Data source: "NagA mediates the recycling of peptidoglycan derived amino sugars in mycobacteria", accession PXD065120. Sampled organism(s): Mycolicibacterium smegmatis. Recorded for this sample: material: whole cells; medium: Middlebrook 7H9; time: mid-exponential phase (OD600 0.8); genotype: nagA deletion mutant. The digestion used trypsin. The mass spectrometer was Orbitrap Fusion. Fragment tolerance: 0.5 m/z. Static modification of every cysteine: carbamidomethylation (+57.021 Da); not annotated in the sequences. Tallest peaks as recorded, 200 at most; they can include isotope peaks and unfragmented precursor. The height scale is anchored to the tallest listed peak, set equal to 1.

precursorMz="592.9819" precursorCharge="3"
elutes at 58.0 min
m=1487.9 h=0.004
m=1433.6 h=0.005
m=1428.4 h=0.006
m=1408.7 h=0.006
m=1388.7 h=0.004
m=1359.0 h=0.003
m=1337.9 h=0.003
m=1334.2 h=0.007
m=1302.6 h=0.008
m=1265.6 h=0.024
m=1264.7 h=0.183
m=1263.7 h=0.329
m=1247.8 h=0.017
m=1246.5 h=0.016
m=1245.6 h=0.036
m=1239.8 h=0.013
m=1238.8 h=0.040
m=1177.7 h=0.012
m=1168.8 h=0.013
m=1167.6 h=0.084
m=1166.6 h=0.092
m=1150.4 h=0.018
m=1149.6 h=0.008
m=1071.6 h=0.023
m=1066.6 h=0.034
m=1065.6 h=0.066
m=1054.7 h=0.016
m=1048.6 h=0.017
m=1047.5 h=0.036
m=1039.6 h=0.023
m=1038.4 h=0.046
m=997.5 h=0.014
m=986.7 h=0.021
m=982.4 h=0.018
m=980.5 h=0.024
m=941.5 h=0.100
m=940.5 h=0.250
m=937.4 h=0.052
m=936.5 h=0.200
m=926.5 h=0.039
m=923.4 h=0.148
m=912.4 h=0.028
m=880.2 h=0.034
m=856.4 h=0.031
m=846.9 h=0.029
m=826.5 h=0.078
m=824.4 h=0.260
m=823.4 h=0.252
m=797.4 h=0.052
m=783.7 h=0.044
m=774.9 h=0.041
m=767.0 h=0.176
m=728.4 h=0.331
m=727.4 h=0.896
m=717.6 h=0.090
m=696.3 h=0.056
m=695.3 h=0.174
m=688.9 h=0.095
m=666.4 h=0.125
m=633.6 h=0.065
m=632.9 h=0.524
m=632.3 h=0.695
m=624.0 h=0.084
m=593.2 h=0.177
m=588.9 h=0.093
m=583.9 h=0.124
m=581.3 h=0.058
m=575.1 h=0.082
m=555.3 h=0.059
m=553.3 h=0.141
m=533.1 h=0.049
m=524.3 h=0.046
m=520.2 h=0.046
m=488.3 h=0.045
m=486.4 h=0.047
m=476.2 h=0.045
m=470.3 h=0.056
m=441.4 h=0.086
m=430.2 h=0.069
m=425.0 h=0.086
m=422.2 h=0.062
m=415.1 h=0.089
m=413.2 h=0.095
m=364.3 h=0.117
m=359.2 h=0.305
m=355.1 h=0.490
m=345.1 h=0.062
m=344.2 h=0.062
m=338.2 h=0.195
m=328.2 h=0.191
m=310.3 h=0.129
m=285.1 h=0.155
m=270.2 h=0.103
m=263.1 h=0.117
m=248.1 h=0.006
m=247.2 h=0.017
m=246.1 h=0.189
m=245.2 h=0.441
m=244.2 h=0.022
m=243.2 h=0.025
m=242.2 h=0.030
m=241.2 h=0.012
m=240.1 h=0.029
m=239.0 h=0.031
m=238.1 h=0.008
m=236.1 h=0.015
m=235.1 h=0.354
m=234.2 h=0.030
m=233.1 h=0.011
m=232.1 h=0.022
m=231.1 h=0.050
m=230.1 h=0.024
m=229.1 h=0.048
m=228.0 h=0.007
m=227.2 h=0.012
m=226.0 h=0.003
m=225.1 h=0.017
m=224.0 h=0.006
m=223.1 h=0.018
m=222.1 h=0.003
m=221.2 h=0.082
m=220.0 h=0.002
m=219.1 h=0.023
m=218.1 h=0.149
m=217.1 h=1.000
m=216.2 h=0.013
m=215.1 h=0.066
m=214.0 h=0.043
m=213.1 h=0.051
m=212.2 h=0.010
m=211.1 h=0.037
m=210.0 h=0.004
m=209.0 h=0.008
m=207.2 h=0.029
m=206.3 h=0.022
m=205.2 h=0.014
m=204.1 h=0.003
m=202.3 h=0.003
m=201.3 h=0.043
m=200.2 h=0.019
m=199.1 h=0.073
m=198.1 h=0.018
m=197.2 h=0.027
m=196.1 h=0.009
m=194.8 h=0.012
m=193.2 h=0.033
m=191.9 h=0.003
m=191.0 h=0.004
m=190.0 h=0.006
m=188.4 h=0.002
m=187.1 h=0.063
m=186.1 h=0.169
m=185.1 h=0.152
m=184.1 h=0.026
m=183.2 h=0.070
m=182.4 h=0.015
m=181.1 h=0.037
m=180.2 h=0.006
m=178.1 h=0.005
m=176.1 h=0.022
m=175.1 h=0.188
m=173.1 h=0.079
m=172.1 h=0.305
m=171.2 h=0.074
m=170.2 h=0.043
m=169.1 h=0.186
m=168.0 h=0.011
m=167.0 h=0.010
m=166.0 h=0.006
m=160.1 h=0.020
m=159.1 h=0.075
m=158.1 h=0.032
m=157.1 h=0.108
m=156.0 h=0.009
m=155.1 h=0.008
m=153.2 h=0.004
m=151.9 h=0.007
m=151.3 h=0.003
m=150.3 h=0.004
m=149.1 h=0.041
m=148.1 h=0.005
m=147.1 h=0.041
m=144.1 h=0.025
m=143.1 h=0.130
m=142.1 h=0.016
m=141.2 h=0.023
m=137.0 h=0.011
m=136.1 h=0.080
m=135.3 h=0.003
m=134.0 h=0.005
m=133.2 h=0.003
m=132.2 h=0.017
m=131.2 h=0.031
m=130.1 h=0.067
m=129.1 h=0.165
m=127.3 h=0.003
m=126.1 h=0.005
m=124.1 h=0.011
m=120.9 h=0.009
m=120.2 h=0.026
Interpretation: MLVGIPTEIKNNEYR (prob. 0.99)
Modifications: none | Precursor mass error: -0.1 ppm | Bond coverage: 12 of 14 | Organism: Mycolicibacterium smegmatis
What each peak is: 217.1 [a2], 632.3 [y10^2+], 245.2 [b2], 1263.7 [y10], 823.4 [y6], 936.5 [y7], 338.2 [y2], 175.1 [y1], 1264.7 [y10 iso1], 767.0 [y13^2+], 695.3 [y5], 583.9 [y9^2+], 157.1 [y1-18], 688.9 [y11^2+], 1166.6 [y9], 717.6 [y12^2+], 1167.6 [y9 iso1], 136.1 [imm. Y], 1065.6 [y8], 344.2 [b3], 581.3 [y4], 696.3 [y5 iso1], 937.4 [y7 iso1], 1047.5 [y8-18], 1245.6 [y10-18], 1066.6 [y8 iso1], 1048.6 [y8-18 iso1], 1246.5 [y10-18 iso1]